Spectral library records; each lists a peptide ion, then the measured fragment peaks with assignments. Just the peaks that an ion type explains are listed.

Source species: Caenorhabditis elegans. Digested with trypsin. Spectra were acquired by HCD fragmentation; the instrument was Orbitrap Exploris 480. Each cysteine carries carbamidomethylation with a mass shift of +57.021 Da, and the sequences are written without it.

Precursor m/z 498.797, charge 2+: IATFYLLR
120.080 | 747 "F immonium"
136.075 | 118 "Y immonium"
157.133 | 468 "a2"
175.118 | 199 "y1"
185.127 | 378 "b2"
268.163 | 87 "b3-H2O"
288.201 | 108 "y2"
311.138 | 61 "internal-FY"
356.211 | 71 "y5²⁺"
401.287 | 196 "y3"
433.248 | 126 "b4"
547.319 | 111 "y4-NH3"
564.349 | 566 "y4"
694.391 | 195 "y5-NH3"
711.417 | 411 "y5"
812.462 | 999 "y6"
865.485 | 171 "y7-H2O"
883.498 | 674 "y7"
Certainty: confident